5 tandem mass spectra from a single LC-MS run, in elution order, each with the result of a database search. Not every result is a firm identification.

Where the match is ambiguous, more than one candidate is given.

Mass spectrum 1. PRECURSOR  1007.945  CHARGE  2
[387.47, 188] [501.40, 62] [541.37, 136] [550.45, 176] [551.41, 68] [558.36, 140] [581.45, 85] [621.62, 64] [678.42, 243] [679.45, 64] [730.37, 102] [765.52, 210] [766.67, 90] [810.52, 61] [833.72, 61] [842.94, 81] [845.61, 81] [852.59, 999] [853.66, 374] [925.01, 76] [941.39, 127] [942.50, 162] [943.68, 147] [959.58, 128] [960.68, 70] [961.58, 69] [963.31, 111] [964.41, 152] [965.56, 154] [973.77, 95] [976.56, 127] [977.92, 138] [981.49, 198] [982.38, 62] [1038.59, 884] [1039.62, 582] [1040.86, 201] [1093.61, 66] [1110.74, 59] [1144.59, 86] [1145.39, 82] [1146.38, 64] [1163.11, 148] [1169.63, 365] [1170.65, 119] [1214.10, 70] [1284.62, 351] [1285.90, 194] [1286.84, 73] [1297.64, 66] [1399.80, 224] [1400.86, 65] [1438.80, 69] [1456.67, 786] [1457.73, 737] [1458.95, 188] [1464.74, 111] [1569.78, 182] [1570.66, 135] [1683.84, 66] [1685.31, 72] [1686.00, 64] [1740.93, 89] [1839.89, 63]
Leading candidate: NSENLGDDMGESSGAYIVR selected as M+1
Confidence in the match: very high
Mods: none
Explained intensity: 70%
Fragment annotation:
[387.47, 188](y3) [501.40, 62](unassigned) [541.37, 136](b5-17) [550.45, 176](y4) [551.41, 68](y4 M+1) [558.36, 140](b5) [581.45, 85](unassigned) [621.62, 64](y5) [678.42, 243](y6) [679.45, 64](y6 M+1) [730.37, 102](b7) [765.52, 210](y7) [766.67, 90](y7 M+1) [810.52, 61](unassigned) [833.72, 61](unassigned) [842.94, 81](unassigned) [845.61, 81](unassigned) [852.59, 999](y8) [853.66, 374](y8 M+1) [925.01, 76](unassigned) [941.39, 127](unassigned) [942.50, 162](unassigned) [943.68, 147](unassigned) [959.58, 128](unassigned) [960.68, 70](unassigned) [961.58, 69](unassigned) [963.31, 111](unassigned) [964.41, 152](unassigned) [965.56, 154](unassigned) [973.77, 95](unassigned) [976.56, 127](b9) [977.92, 138](unassigned) [981.49, 198](y9) [982.38, 62](y9 M+1) [1038.59, 884](y10) [1039.62, 582](y10 M+1) [1040.86, 201](unassigned) [1093.61, 66](unassigned) [1110.74, 59](unassigned) [1144.59, 86](unassigned) [1145.39, 82](unassigned) [1146.38, 64](unassigned) [1163.11, 148](unassigned) [1169.63, 365](y11) [1170.65, 119](y11 M+1) [1214.10, 70](unassigned) [1284.62, 351](y12) [1285.90, 194](unassigned) [1286.84, 73](unassigned) [1297.64, 66](unassigned) [1399.80, 224](y13) [1400.86, 65](y13 M+1) [1438.80, 69](y14-18) [1456.67, 786](y14) [1457.73, 737](y14 M+1) [1458.95, 188](unassigned) [1464.74, 111](b15) [1569.78, 182](y15) [1570.66, 135](y15 M+1) [1683.84, 66](y16) [1685.31, 72](unassigned) [1686.00, 64](unassigned) [1740.93, 89](unassigned) [1839.89, 63](b18)

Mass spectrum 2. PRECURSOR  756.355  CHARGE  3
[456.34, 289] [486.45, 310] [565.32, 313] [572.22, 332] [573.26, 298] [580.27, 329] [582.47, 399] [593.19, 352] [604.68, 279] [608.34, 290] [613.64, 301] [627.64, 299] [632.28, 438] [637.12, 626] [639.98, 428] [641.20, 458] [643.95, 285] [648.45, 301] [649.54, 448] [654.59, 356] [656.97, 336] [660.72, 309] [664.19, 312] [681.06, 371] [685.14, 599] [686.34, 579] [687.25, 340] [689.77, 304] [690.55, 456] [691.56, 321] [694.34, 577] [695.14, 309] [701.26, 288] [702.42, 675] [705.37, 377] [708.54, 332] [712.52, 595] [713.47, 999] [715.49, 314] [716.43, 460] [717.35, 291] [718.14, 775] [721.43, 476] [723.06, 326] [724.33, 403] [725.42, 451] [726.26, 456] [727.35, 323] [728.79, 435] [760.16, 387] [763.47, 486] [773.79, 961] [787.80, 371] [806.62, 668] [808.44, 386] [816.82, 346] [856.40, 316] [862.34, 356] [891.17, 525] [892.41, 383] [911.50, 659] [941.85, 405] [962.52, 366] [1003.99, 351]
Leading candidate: AVDVTGPDGSFVQGGAGGGGGGFGSR selected as M+1
Confidence in the match: moderate
Fragment annotation:
[456.34, 289](unassigned) [486.45, 310](unassigned) [565.32, 313](unassigned) [572.22, 332](unassigned) [573.26, 298](unassigned) [580.27, 329](y6) [582.47, 399](unassigned) [593.19, 352](unassigned) [604.68, 279](unassigned) [608.34, 290](unassigned) [613.64, 301](unassigned) [627.64, 299](unassigned) [632.28, 438](unassigned) [637.12, 626](y7) [639.98, 428](unassigned) [641.20, 458](unassigned) [643.95, 285](unassigned) [648.45, 301](unassigned) [649.54, 448](unassigned) [654.59, 356](unassigned) [656.97, 336](unassigned) [660.72, 309](unassigned) [664.19, 312](unassigned) [681.06, 371](unassigned) [685.14, 599](unassigned) [686.34, 579](unassigned) [687.25, 340](unassigned) [689.77, 304](unassigned) [690.55, 456](unassigned) [691.56, 321](unassigned) [694.34, 577](b15^2 or y8) [695.14, 309](unassigned) [701.26, 288](unassigned) [702.42, 675](unassigned) [705.37, 377](unassigned) [708.54, 332](unassigned) [712.52, 595](unassigned) [713.47, 999](unassigned) [715.49, 314](unassigned) [716.43, 460](unassigned) [717.35, 291](unassigned) [718.14, 775](unassigned) [721.43, 476](unassigned) [723.06, 326](unassigned) [724.33, 403](unassigned) [725.42, 451](unassigned) [726.26, 456](unassigned) [727.35, 323](unassigned) [728.79, 435](unassigned) [760.16, 387](unassigned) [763.47, 486](unassigned) [773.79, 961](unassigned) [787.80, 371](unassigned) [806.62, 668](unassigned) [808.44, 386](unassigned) [816.82, 346](unassigned) [856.40, 316](unassigned) [862.34, 356](y20^2) [891.17, 525](unassigned) [892.41, 383](unassigned) [911.50, 659](unassigned) [941.85, 405](unassigned) [962.52, 366](unassigned) [1003.99, 351](unassigned)

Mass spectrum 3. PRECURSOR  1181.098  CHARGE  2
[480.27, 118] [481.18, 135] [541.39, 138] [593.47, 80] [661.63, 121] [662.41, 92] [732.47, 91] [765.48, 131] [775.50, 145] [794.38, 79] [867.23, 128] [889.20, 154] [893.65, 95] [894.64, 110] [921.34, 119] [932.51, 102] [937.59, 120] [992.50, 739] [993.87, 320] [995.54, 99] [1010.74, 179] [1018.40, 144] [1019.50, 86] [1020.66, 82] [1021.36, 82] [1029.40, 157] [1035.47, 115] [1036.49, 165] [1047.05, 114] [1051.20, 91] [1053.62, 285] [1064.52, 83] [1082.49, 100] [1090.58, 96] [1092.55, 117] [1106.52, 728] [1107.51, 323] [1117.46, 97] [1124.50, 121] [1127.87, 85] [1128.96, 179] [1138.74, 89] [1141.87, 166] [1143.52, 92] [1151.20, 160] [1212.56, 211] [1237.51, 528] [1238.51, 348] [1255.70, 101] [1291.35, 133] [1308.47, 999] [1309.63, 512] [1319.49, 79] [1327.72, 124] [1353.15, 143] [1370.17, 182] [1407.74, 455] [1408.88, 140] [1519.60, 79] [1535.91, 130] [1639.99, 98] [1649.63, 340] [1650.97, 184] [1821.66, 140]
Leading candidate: LIGDAAK(carb)NQVAMNPTNTVFDAK
Confidence in the match: low
Fragment annotation:
[480.27, 118](y4) [481.18, 135](unassigned) [541.39, 138](b6) [593.47, 80](unassigned) [661.63, 121](unassigned) [662.41, 92](unassigned) [732.47, 91](unassigned) [765.48, 131](unassigned) [775.50, 145](unassigned) [794.38, 79](y7) [867.23, 128](unassigned) [889.20, 154](unassigned) [893.65, 95](unassigned) [894.64, 110](unassigned) [921.34, 119](unassigned) [932.51, 102](unassigned) [937.59, 120](b9-17 or y17-18^2) [992.50, 739](y9) [993.87, 320](unassigned) [995.54, 99](unassigned) [1010.74, 179](unassigned) [1018.40, 144](unassigned) [1019.50, 86](unassigned) [1020.66, 82](unassigned) [1021.36, 82](unassigned) [1029.40, 157](unassigned) [1035.47, 115](b10-18) [1036.49, 165](b10-17) [1047.05, 114](unassigned) [1051.20, 91](unassigned) [1053.62, 285](b10) [1064.52, 83](unassigned) [1082.49, 100](unassigned) [1090.58, 96](unassigned) [1092.55, 117](unassigned) [1106.52, 728](y10) [1107.51, 323](y10 M+1) [1117.46, 97](unassigned) [1124.50, 121](b11) [1127.87, 85](unassigned) [1128.96, 179](unassigned) [1138.74, 89](unassigned) [1141.87, 166](unassigned) [1143.52, 92](unassigned) [1151.20, 160](unassigned) [1212.56, 211](unassigned) [1237.51, 528](y11) [1238.51, 348](y11 M+1) [1255.70, 101](b12) [1291.35, 133](unassigned) [1308.47, 999](y12) [1309.63, 512](y12 M+1) [1319.49, 79](unassigned) [1327.72, 124](unassigned) [1353.15, 143](unassigned) [1370.17, 182](unassigned) [1407.74, 455](y13) [1408.88, 140](y13 M+1) [1519.60, 79](unassigned) [1535.91, 130](y14) [1639.99, 98](unassigned) [1649.63, 340](y15) [1650.97, 184](unassigned) [1821.66, 140](unassigned)

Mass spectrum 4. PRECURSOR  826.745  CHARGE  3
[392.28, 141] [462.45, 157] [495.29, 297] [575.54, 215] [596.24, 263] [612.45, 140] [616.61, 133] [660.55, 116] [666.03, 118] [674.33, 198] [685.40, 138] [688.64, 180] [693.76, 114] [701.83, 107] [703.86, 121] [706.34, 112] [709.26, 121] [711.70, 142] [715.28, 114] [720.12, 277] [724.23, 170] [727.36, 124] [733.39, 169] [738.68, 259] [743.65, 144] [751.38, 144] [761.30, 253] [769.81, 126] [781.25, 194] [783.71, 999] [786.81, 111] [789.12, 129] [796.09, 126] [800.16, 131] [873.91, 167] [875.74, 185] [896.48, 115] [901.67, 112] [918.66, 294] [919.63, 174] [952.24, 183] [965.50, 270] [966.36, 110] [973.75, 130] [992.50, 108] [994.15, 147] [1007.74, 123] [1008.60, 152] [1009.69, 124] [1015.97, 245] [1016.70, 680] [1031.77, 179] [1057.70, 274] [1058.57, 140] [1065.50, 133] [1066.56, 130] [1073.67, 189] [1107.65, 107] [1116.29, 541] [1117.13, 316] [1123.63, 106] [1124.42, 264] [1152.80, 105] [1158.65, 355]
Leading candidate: VFTVTGNRPDEETIDDLIETGR selected as M+1
Confidence in the match: very high
Mods: none
Explained intensity: 19%
Fragment annotation:
[392.28, 141](unassigned) [462.45, 157](y4) [495.29, 297](unassigned) [575.54, 215](y5) [596.24, 263](unassigned) [612.45, 140](unassigned) [616.61, 133](unassigned) [660.55, 116](unassigned) [666.03, 118](unassigned) [674.33, 198](unassigned) [685.40, 138](unassigned) [688.64, 180](y6) [693.76, 114](unassigned) [701.83, 107](unassigned) [703.86, 121](unassigned) [706.34, 112](unassigned) [709.26, 121](unassigned) [711.70, 142](unassigned) [715.28, 114](unassigned) [720.12, 277](unassigned) [724.23, 170](b13^2) [727.36, 124](unassigned) [733.39, 169](unassigned) [738.68, 259](unassigned) [743.65, 144](unassigned) [751.38, 144](unassigned) [761.30, 253](unassigned) [769.81, 126](unassigned) [781.25, 194](unassigned) [783.71, 999](unassigned) [786.81, 111](unassigned) [789.12, 129](unassigned) [796.09, 126](unassigned) [800.16, 131](unassigned) [873.91, 167](unassigned) [875.74, 185](b8) [896.48, 115](unassigned) [901.67, 112](y8-17) [918.66, 294](y8) [919.63, 174](y8 M+1) [952.24, 183](b17^2) [965.50, 270](unassigned) [966.36, 110](unassigned) [973.75, 130](unassigned) [992.50, 108](unassigned) [994.15, 147](unassigned) [1007.74, 123](unassigned) [1008.60, 152](unassigned) [1009.69, 124](unassigned) [1015.97, 245](unassigned) [1016.70, 680](unassigned) [1031.77, 179](y9) [1057.70, 274](unassigned) [1058.57, 140](unassigned) [1065.50, 133](unassigned) [1066.56, 130](unassigned) [1073.67, 189](unassigned) [1107.65, 107](unassigned) [1116.29, 541](y20^2) [1117.13, 316](unassigned) [1123.63, 106](unassigned) [1124.42, 264](unassigned) [1152.80, 105](unassigned) [1158.65, 355](unassigned)

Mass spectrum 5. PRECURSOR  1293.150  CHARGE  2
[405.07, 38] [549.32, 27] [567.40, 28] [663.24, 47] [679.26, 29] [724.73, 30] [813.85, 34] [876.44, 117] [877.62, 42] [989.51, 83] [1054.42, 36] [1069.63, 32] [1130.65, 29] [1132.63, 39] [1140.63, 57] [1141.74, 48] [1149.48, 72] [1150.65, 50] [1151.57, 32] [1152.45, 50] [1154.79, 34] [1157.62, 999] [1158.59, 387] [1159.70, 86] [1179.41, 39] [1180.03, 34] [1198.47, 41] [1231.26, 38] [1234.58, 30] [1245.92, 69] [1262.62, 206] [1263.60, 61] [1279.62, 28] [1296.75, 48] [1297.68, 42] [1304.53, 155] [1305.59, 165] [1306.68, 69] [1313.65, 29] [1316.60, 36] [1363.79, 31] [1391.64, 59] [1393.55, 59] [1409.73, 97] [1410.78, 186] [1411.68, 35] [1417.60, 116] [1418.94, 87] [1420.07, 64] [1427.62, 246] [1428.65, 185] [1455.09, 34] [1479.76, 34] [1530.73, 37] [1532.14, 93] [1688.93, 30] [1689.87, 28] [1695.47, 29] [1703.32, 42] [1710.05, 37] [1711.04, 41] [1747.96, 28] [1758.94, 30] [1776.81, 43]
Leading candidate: LYQM(ox)QESGTLLFPAINVNDSVTK selected as M+1
Confidence in the match: moderate
Other contenders: LYQM(ox)QESGTLLFPAIN(deam)VNDSVTK (very low)
The extra dalton could be deamidation or an isotope peak.
Fragment annotation for the first candidate:
[405.07, 38](b3) [549.32, 27](y5) [567.40, 28](unassigned) [663.24, 47](unassigned) [679.26, 29](unassigned) [724.73, 30](unassigned) [813.85, 34](unassigned) [876.44, 117](y8) [877.62, 42](y8 M+1) [989.51, 83](y9) [1054.42, 36](b9) [1069.63, 32](unassigned) [1130.65, 29](unassigned) [1132.63, 39](unassigned) [1140.63, 57](y11-17) [1141.74, 48](y11-17 M+1) [1149.48, 72](b10-18) [1150.65, 50](b10-18 M+1) [1151.57, 32](unassigned) [1152.45, 50](unassigned) [1154.79, 34](unassigned) [1157.62, 999](y11) [1158.59, 387](y11 M+1) [1159.70, 86](unassigned) [1179.41, 39](unassigned) [1180.03, 34](unassigned) [1198.47, 41](unassigned) [1231.26, 38](unassigned) [1234.58, 30](unassigned) [1245.92, 69](unassigned) [1262.62, 206](b11-18) [1263.60, 61](unassigned) [1279.62, 28](unassigned) [1296.75, 48](unassigned) [1297.68, 42](unassigned) [1304.53, 155](y12) [1305.59, 165](unassigned) [1306.68, 69](unassigned) [1313.65, 29](unassigned) [1316.60, 36](unassigned) [1363.79, 31](unassigned) [1391.64, 59](unassigned) [1393.55, 59](unassigned) [1409.73, 97](b12-18) [1410.78, 186](unassigned) [1411.68, 35](unassigned) [1417.60, 116](y13) [1418.94, 87](unassigned) [1420.07, 64](unassigned) [1427.62, 246](b12) [1428.65, 185](b12 M+1) [1455.09, 34](unassigned) [1479.76, 34](unassigned) [1530.73, 37](y14) [1532.14, 93](unassigned) [1688.93, 30](y16) [1689.87, 28](y16 M+1) [1695.47, 29](unassigned) [1703.32, 42](unassigned) [1710.05, 37](unassigned) [1711.04, 41](unassigned) [1747.96, 28](unassigned) [1758.94, 30](y17-17) [1776.81, 43](unassigned)

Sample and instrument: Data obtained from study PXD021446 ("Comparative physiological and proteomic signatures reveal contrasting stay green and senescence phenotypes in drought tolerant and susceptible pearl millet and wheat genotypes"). The study covers Triticum aestivum and [Pennisetum] glaucum subsp. monodii. Comparative physiological and proteomic study of drought stress responses in drought-tolerant and susceptible genotypes of pearl millet (843-22B, ICTP8203) and wheat (White Fife, TRI 5630). Roots, leaves and seeds were collected from well-watered control and drought-stressed plants with four biological replicates per condition to define stay-green and senescence proteome signatures. SDS/phenol protein extraction, SDS-PAGE pre-fractionation, in-gel trypsin digestion; 1 µg peptides on EASY-Spray C18 50 cm column, 90 min gradient, nESI-MS/MS on LTQ Orbitrap Elite, top-20 CID data-dependent acquisition; NSAF label-free quantification. Conditions of this sample: extract: total protein, SDS-PAGE pre-fractionated, in-gel tryptic digest. The protein sample was treated with trypsin for digestion. The instrument was LTQ Orbitrap Elite, and the fragmentation method was CID. Fragment masses are of low resolution, good to about 0.5 m/z.